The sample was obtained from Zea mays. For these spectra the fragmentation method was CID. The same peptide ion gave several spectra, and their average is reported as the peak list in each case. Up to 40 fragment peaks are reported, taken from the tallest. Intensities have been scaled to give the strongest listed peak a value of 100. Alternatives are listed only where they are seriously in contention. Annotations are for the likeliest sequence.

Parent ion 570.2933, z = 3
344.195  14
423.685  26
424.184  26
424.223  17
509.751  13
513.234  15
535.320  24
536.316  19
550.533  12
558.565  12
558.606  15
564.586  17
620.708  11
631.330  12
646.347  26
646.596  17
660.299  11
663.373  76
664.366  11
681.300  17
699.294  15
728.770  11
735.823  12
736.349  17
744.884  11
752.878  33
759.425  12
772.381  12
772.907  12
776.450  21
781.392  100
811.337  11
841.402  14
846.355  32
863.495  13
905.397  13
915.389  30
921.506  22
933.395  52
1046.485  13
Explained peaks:
b8++	423.685
b8++ isotope	424.184
y4	535.320
y11++	631.330
y5-NH3	646.347
b6	660.299
y5	663.373
y5 isotope	664.366
y13++	752.878
y6-NH3	759.425
y14-H2O++	772.381
y6	776.450
y14++	781.392
b8	846.355
y7	863.495
a9	905.397
b9-H2O	915.389
b9	933.395
b10	1046.485
Candidate sequences:
  FGSRPDEGSLQFLQK	very high, 99%
Elemental formula: C76H117N21O24 | Calculated monoisotopic mass: 1707.8580 Da | Bonds covered: 8 of 14 | Residues whose order the peaks leave open: S3-R4, P5-D6, E7-G8, F12-K15